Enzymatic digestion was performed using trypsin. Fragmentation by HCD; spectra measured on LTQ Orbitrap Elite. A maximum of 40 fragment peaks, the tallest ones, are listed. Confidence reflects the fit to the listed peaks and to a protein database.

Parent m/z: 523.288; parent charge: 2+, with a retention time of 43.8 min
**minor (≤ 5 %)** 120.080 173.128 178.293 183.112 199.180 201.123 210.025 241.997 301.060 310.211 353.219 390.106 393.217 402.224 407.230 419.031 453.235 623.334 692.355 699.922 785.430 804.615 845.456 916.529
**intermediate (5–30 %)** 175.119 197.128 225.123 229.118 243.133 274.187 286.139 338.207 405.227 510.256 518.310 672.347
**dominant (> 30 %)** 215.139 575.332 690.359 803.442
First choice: ELLDGLMVR
Confidence: 99%
Alternative assignments: nothing close
Molecular formula: C45H80N12O14S | Explained intensity: 88% | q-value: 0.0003 | Precursor neutral mass: 1044.561 Da
Explained peaks:
- y(1), 175.119
- y(2), 274.187
- y(3), 405.227
- y(4), 518.310
- y(5), 575.332
- y(6), 690.359
- y(7), 803.442
- y(7)++, 402.224
- y(8), 916.529
- b(2), 243.133
- y(6)-H2O, 672.347
- y(7)-H2O, 785.430
- y(7)-H2O++, 393.217
- b(2)-H2O, 225.123
- b(3)-H2O, 338.207
- b(4)-H2O, 453.235
- b(5)-H2O, 510.256
- b(6)-H2O, 623.334
- a(2), 215.139
- internal LD-CO, 201.123
- internal LD, 229.118
- internal LDG, 286.139